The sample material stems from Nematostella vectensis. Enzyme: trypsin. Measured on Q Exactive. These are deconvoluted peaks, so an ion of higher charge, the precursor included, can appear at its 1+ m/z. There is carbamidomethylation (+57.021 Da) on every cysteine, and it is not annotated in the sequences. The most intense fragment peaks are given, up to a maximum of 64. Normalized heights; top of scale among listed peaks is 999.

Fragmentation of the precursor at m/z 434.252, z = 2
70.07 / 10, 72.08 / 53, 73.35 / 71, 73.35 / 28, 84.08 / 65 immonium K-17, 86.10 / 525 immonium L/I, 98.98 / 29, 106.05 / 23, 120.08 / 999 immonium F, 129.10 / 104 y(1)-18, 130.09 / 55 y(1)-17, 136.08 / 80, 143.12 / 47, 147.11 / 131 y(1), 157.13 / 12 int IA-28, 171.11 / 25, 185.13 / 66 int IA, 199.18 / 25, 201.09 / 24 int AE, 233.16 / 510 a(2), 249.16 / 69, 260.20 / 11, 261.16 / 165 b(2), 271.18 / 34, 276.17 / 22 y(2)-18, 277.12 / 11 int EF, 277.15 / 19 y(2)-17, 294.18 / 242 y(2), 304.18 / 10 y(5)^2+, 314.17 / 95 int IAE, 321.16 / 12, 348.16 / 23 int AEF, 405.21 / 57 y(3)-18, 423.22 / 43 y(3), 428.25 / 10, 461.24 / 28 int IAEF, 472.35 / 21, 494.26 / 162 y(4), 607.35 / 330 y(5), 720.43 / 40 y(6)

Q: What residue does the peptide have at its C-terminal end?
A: K = lysine.

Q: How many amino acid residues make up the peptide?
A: 7 amino acid residues.

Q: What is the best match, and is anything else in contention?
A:
#1 FLIAEFK | 99%

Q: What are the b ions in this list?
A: b2.

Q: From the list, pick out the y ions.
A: y1, y2, y3, y4, y5 and y6.

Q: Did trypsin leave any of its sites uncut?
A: Missed sites: 0.

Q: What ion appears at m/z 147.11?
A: The peak at m/z 147.11 is the ion y(1), which here means the last residue (K), charge 1+.